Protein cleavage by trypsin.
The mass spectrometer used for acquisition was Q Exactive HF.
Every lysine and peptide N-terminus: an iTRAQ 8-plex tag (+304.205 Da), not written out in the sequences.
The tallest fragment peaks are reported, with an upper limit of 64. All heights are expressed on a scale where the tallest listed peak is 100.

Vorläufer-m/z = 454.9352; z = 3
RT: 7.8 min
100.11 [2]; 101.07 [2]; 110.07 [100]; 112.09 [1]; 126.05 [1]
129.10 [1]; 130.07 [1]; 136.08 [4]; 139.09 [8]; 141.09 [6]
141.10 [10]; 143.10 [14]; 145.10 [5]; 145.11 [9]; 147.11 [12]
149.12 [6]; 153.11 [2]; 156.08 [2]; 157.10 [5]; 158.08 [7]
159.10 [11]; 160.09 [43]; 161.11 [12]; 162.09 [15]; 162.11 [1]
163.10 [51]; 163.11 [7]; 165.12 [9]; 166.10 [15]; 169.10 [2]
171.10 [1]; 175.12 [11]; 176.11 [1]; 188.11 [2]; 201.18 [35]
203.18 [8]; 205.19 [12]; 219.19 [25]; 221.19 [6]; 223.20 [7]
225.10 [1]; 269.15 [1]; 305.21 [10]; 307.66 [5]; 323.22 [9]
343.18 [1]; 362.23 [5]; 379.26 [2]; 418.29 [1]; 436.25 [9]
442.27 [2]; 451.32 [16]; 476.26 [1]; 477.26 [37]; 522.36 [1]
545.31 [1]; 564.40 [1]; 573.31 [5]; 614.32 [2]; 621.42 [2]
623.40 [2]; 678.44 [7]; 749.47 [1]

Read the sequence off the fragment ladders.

The precursor at m/z 454.9352, charge 3+, has a neutral mass of 1361.784 Da.

For the y series, read from the C-terminus and start from water plus a proton (19.018):
y1 451.32: +432.30 = K(+304.21)
y2 564.40: +113.08 = L/I
y3 621.42: +57.02 = G
y4 678.44: +57.02 = G
y5 749.47: +71.03 = A
Remainder from the last y ion to MH+: 613.32 = a gap, not read here

b ions: N-terminus first, starting mass one proton (1.007):
b1 362.23: +361.22 = G with the terminal +304.21
b2 477.26: +115.03 = D
b3 614.32: +137.06 = H

Match: GDHAGGLK, calculated mass 1361.788 Da. The steps do not tell L from I, so the letters chosen there are not shown by the ladders.

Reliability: 0.99
Ions assigned: H immonium 110.07, b3++ 307.66, b4++ 343.18, b1 362.23, y1 451.32, b2 477.26, y2 564.40, b3 614.32, y3 621.42, y4 678.44, y5 749.47